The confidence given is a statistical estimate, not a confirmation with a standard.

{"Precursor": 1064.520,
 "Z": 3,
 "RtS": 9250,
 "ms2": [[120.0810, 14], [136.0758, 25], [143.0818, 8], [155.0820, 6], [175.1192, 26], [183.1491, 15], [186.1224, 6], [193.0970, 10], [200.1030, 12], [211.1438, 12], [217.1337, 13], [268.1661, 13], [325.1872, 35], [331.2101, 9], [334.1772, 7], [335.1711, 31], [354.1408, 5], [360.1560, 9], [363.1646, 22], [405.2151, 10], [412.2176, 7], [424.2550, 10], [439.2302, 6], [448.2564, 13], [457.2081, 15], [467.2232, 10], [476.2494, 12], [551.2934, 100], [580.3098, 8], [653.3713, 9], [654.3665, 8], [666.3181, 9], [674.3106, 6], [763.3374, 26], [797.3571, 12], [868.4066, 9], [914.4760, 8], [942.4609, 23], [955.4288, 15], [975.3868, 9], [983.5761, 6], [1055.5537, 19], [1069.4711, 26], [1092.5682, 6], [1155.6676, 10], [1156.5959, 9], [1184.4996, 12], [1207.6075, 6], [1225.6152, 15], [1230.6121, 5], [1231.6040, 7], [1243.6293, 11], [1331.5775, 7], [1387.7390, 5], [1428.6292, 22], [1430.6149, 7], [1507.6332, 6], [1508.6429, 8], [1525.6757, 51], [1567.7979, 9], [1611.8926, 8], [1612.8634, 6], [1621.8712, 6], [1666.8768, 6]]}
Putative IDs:
#1 AAGYILSEHITSPLNVPPFDNSAMDGYGVR (high)
Mods: none
Calculated mass: 3190.5393 Da
Intensity explained: 81%
Cleavages seen: 21 of 29
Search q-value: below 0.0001
Organism: Proteus mirabilis
Observed mass: 3190.538 Da
Fragment matches: 120.0810 is immonium F | 136.0758 is immonium Y | 143.0818 is b2 | 175.1192 is y1 | 183.1491 is int(PL-CO) | 200.1030 is b3 | 211.1438 is int(PL) | 325.1872 is int(PLN) | 331.2101 is y3 | 334.1772 is int(GYI) | 335.1711 is a4 | 354.1408 is int(SEH) | 360.1560 is int(PFD) | 363.1646 is b4 | 405.2151 is int(AGYI) | 412.2176 is int(SPLN) | 424.2550 is int(PLNV) | 439.2302 is int(HITS) | 448.2564 is a5 | 457.2081 is int(PPFD) | 467.2232 is int(LSEH) | 476.2494 is b5 | 551.2934 is y5 | 666.3181 is y6 | 763.3374 is y14(2+) | 797.3571 is y7 | 868.4066 is y8 | 914.4760 is a9 | 942.4609 is b9 | 955.4288 is y9 | 1055.5537 is b10 | 1069.4711 is y10 | 1156.5959 is b11 | 1184.4996 is y11 | 1225.6152 is b12-H2O | 1243.6293 is b12 | 1331.5775 is y12 | 1428.6292 is y13 | 1508.6429 is y14-NH3 | 1525.6757 is y14 | 1567.7979 is b15 | 1666.8768 is b16

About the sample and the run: The study covers Candida albicans and Proteus mirabilis HI4320. The sample: strain: HI4320; medium: KBM cell culture medium; treatment: none (unconditioned medium); time: 5 h. The protease used was trypsin. Acquisition instrument: Q Exactive HF.